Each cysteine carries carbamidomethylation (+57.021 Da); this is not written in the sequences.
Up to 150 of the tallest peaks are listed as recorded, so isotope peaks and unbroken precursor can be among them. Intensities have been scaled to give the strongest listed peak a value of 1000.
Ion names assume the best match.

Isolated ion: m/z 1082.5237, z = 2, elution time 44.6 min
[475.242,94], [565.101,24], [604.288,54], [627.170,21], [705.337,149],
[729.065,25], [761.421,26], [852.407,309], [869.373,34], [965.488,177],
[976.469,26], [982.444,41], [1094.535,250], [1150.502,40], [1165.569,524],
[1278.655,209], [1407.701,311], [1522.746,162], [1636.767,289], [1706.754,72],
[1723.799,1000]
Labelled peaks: 475.24 = y3 +WNR, 604.29 = y4 +E, 705.34 = y5 +T, 852.41 = y6 +F, 965.49 = y7 +I, 1094.54 = y8 +E, 1165.57 = y9 +A, 1278.66 = y10 +L, 1407.70 = y11 +E, 1522.75 = y12 +D, 1636.77 = y13 +N, 1723.80 = y14 +S, 869.37 = b9-17, 982.44 = b10-17
Plausible peptides:
1. NVGGLSNDELAEIFTEWNR | 99%
Molecular formula: C94H142N26O33; Precursor error: +4.4 ppm; Matched intensity: 94%; Bond coverage: 12 of 18; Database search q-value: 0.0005; Precursor neutral mass: 2163.033 Da

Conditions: The biological source of the sample is Arabidopsis thaliana. Proteolysis was carried out with trypsin. Spectrometer: Q Exactive.